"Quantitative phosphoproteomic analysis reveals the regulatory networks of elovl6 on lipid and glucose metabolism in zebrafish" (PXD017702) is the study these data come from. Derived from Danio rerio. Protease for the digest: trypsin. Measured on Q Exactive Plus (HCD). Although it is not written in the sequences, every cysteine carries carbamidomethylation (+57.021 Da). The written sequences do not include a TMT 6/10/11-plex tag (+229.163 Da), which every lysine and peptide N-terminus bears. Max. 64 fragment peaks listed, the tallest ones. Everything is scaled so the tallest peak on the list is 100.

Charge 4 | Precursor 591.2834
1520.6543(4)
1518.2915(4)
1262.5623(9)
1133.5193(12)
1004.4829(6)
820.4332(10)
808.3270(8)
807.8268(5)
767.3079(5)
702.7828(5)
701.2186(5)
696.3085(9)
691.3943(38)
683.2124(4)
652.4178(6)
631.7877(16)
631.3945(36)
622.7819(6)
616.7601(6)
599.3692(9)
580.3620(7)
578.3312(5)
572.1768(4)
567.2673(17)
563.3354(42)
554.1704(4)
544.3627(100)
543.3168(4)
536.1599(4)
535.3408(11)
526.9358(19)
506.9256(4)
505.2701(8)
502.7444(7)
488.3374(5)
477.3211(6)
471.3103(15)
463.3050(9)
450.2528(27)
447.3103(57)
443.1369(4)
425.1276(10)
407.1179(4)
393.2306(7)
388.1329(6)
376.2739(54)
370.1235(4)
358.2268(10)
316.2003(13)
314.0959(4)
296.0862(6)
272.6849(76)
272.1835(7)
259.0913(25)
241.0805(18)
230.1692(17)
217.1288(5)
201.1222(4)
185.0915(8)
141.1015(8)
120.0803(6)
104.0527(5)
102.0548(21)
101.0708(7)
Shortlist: {"YGLQES(ph)DEEEEISPAK": "very strong"}
PTMs: phosphorylation on S6
Molecular formula: C93[13C]8H159N20[15N]2O40P
Calculated monoisotopic mass: 2361.1031 Da
Mass error: +0.6 ppm
Bonds covered: 9 of 15
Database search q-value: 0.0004
Protein: Nuclear pore complex protein Nup98-Nup96 (nup98, E7F981)
Species: Danio rerio
Matched peaks: 376.27 y1 +K, 447.31 y2 +A, 544.36 y3 +P, 272.68 y3++, 631.39 y4 +S, 316.20 y4++, 393.23 b1 +Y, 450.25 b2 +G, 563.34 b3 +L, 691.39 b4 +Q, 820.43 b5 +E, 1004.48 b7-H3PO4, 1133.52 b8-H3PO4, 1262.56 b9-H3PO4, 1520.65 b11-H3PO4, 535.34 a3, 185.09 SP internal, 201.12 IS internal, 241.08 EE-H2O internal, 259.09 EE internal, 370.12 EEE-H2O internal, 388.13 EEE internal, 101.07 imm Q, 102.05 imm E, 230.17 tag ion